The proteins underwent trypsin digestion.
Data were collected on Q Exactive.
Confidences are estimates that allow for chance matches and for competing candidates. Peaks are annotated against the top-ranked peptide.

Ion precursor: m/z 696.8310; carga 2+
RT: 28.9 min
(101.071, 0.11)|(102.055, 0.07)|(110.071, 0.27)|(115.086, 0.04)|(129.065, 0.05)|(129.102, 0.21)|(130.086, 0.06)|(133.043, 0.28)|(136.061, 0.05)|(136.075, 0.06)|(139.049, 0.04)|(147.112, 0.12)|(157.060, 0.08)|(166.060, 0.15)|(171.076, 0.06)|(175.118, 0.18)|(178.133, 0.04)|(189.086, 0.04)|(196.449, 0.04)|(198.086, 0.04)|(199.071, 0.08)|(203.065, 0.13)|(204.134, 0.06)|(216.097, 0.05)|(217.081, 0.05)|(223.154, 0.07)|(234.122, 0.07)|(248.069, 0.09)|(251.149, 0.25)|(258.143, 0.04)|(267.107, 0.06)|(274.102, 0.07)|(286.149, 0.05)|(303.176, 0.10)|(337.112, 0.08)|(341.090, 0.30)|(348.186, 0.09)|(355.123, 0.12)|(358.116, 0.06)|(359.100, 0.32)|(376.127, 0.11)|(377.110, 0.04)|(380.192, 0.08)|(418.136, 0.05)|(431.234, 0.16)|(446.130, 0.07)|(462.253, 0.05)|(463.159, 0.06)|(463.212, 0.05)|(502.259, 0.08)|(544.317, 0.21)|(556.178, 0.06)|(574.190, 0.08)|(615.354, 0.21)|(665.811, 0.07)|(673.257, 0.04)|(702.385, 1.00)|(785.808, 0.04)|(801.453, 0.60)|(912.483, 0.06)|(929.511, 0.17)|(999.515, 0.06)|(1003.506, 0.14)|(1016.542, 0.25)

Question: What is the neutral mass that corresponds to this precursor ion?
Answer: 1391.647 Da, where the mass equals 2 times (m/z − 1.00728).

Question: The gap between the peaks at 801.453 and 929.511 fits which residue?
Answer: The gap amounts to 128.058; the matching residue is glutamine (Q) at residue mass 128.059.

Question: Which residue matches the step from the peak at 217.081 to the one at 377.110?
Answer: With a residue mass of 160.031, cysteine (C) with carbamidomethylation matches the gap of 160.029.

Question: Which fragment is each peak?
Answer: 175.118 (y(1) +R), 303.176 (y(2) +Q), 431.234 (y(3) +Q), 544.317 (y(4) +L), 615.354 (y(5) +A), 702.385 (y(6) +S), 801.453 (y(7) +V), 929.511 (y(8) +Q), 1016.542 (y(9) +S), 217.081 (b(2) +ES), 377.110 (b(3) +C(cam)), 286.149 (y(2)-NH3), 912.483 (y(8)-NH3), 999.515 (y(9)-NH3), 199.071 (b(2)-H2O), 359.100 (b(3)-H2O), 446.130 (b(4)-H2O), 574.190 (b(5)-H2O), 673.257 (b(6)-H2O), 102.055 (a(1)), 189.086 (a(2)), 198.086 (internal-SQ-H2O), 216.097 (internal-SQ), 248.069 (internal-SC(cam)), 258.143 (internal-VSA), 358.116 (internal-C(cam)SQ-H2O), 376.127 (internal-C(cam)SQ), 463.159 (internal-SC(cam)SQ), 101.071 (Imm-Q), 133.043 (Imm-C(cam))

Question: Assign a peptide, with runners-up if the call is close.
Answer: ESC(cam)SQVSALQQR, 99%